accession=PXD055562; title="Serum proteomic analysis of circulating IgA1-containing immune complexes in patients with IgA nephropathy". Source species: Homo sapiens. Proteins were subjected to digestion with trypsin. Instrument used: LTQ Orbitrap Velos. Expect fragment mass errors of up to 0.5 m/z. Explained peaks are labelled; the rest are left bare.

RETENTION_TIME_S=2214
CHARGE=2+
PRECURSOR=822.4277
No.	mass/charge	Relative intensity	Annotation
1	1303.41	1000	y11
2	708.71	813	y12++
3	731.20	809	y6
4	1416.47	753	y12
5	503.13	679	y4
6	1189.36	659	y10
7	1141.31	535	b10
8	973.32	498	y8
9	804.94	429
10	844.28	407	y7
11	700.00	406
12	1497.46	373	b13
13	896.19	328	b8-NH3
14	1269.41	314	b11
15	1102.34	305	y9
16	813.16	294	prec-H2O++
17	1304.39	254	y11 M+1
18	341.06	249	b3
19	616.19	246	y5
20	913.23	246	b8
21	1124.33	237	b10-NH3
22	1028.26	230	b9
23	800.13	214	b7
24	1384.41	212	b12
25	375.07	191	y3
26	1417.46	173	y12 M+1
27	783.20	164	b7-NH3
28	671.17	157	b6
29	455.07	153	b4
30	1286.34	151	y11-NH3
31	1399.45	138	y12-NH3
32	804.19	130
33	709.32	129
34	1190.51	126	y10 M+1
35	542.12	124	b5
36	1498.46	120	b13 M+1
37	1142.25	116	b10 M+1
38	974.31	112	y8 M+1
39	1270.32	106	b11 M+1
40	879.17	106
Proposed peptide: NILNSEELDIQDLK
Confidence: secure
Also possible: -
Mods: none; Elemental formula: C70H118N18O27; Monoisotopic mass: 1642.8414 Da; Intensity explained: 91%; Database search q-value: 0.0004; Protein: Apolipoprotein B-100 (APOB, P04114); Position in protein: 599-612; Measured neutral mass: 1642.841 Da; Termini: one end was not made by the enzyme; Order taken from the database: N1-I2